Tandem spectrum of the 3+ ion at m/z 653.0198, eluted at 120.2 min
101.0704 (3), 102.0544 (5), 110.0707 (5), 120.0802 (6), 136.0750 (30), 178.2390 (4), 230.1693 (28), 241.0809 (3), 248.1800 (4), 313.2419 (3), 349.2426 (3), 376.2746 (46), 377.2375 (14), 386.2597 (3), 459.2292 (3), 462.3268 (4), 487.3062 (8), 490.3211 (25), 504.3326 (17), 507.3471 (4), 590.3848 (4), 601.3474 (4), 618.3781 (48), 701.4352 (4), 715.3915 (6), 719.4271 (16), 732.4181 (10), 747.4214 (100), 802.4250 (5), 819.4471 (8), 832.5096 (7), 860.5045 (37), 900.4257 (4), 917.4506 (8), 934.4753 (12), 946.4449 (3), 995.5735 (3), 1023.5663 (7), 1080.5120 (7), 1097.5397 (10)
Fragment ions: immonium Q = 101.0704; immonium E = 102.0544; immonium F = 120.0802; immonium Y = 136.0750; cleaved tag = 230.1693; a1 = 349.2426; y1 = 376.2746; b1 = 377.2375; y6-NH3(2+) = 459.2292; a2 = 462.3268; y2-NH3 = 487.3062; b2 = 490.3211; y2 = 504.3326; a3 = 590.3848; b3-NH3 = 601.3474; b3 = 618.3781; y4-NH3 = 715.3915; a4 = 719.4271; y4 = 732.4181; b4 = 747.4214; y5-NH3 = 802.4250; y5 = 819.4471; a5 = 832.5096; b5 = 860.5045; y6-NH3 = 917.4506; y6 = 934.4753; a6 = 995.5735; b6 = 1023.5663; y7-NH3 = 1080.5120; y7 = 1097.5397
What it could be:
1) (+229.16)-FLQEIYN(+0.98)SNNQK(+229.16), probability 0.95
PTMs: a TMT 6/10/11-plex tag on the N-terminus, deamidation on N7 and a TMT 6/10/11-plex tag on K12
Chemical formula: C82[13C]8H139N19[15N]2O27
Theoretical neutral mass: 1956.0358 Da
Matched intensity: 93%
Bond coverage: 10 of 11
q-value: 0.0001
Protein: Fibrinogen C-terminal domain-containing protein (FGG, A0ABI7YZQ5)
Residues whose order the peaks leave open: none

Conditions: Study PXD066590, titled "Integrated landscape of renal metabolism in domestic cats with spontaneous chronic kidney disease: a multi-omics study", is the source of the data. The sample was obtained from Felis catus. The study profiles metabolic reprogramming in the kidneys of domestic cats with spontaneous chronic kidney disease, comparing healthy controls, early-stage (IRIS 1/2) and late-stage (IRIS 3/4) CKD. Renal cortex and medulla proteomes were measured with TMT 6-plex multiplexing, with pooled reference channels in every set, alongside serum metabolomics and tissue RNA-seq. Recorded for this sample: material: kidney cortex. enzyme=trypsin. Data acquired on Orbitrap Fusion Lumos.